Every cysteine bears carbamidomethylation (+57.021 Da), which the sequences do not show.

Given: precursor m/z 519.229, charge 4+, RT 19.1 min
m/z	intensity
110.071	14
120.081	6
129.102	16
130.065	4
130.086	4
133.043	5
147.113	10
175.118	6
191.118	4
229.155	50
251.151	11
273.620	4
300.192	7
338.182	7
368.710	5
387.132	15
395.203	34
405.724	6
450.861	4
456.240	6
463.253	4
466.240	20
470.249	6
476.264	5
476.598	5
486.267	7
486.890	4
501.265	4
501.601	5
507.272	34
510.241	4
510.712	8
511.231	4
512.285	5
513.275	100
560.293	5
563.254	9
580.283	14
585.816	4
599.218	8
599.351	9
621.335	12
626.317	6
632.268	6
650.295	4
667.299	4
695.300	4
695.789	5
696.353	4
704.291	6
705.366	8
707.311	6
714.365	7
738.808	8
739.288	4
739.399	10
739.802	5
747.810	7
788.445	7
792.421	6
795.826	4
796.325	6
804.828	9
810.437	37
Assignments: y1 +R = 175.118 | y2 +Y = 338.182 | y3 +G = 395.203 | y4 +A = 466.240 | y5 +N = 580.283 | y16³⁺ = 563.254 | b3 +CPE = 387.132 | b5 +PD = 599.218 | b9²⁺ = 510.712 | b11²⁺ +WG = 632.268 | b12³⁺ +S = 450.861 | b13²⁺ +G = 704.291 | b14²⁺ +S = 747.810 | b15²⁺ +N = 804.828 | y6-NH3 = 650.295 | y7-NH3 = 707.311 | b13-H2O²⁺ = 695.300 | b13-NH3²⁺ = 695.789 | b14-H2O²⁺ = 738.808 | b14-NH3²⁺ = 739.288 | b15-H2O²⁺ = 795.826 | b15-NH3²⁺ = 796.325 | a1 = 133.043 | imm. H = 110.071 | b14-NH3²⁺ M+1 = 739.802
Suggested sequence: CPEPDARHGWGSGSNAGYR
ID confidence: near certain, 99%
Alternatives: none
Mods: only the fixed ones; Molecular formula: C86H124N30O29S; Monoisotopic mass: 2072.8871 Da; Explained intensity: 33%; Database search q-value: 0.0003; Observed mass: 2072.887 Da

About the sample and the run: The sample: run type: standard; material: synthetic tryptic peptide pool. Spectra from Orbitrap Fusion ETD, fragmentation method HCD. Material: synthetic peptides.